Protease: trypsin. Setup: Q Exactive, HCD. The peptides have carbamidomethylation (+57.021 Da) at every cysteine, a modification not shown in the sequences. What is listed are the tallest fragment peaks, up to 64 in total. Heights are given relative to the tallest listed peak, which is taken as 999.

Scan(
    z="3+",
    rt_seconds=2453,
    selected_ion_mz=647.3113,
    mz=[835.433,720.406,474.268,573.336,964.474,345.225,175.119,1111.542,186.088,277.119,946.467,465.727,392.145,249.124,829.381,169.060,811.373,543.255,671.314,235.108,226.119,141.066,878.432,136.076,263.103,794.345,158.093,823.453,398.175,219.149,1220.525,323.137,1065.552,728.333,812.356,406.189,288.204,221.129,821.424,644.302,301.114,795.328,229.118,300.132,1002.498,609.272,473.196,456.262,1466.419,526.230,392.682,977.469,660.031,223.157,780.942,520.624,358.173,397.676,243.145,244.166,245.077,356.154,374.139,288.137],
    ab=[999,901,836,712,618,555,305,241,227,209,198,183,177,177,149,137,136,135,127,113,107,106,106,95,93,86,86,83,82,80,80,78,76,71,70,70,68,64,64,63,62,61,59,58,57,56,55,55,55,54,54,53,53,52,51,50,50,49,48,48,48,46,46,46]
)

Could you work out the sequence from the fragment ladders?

Precursor m/z = 647.3113, charge = 3+, neutral mass = 1938.912 Da.

y series, read from the C-terminus, beginning at water plus a proton (19.018):
y1 175.119: +156.101 = R
y2 288.204: +113.085 = L/I
y3 345.225: +57.021 = G
y4 474.268: +129.043 = E
y5 573.336: +99.068 = V
y6 720.406: +147.070 = F
y7 835.433: +115.027 = D
y8 964.474: +129.041 = E
y9 1111.542: +147.068 = F
Last y -> MH+ (whole peptide): 828.38 = an open gap

The b series goes from the N-terminus, and its starting value is a proton (1.007):
b2 186.088: +185.081 = possibly A + N, or G + Q
b3 300.132: +114.044 = N
b5 543.255: +243.123 = possibly D + K, or R + S
b6 671.314: +128.059 = Q
b7 728.333: +57.019 = G
b8 829.381: +101.048 = T
b? 1220.525: +391.144 = an open gap

From these steps alone: {185.081}N{243.123}QGTFEDFVEGLR. L is written for L/I.

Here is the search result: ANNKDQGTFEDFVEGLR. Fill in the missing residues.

185.081: AN, 185.080 by calculation
243.123: KD, 243.122 by calculation
Whole peptide: calculated 1938.907 Da, measured 1938.912.

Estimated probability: 99%
Fragment matches:
175.119  y1
288.204  y2
345.225  y3
474.268  y4
573.336  y5
720.406  y6
835.433  y7
964.474  y8
1111.542  y9
186.088  b2
300.132  b3
543.255  b5
671.314  b6
728.333  b7
829.381  b8
1220.525  b11
456.262  y4-H2O
946.467  y8-H2O
169.060  b2-NH3
526.230  b5-NH3
356.154  b7-NH3^2
811.373  b8-H2O
812.356  b8-NH3
406.189  b8-H2O^2
158.093  a2
221.129  int(TF-CO)
229.118  int(VE)
235.108  int(DF-CO)
243.145  int(NK)
245.077  int(ED)
249.124  int(TF)
263.103  int(DF)
277.119  int(FE)
301.114  int(DQG)
358.173  int(NKD)
392.145  int(FED)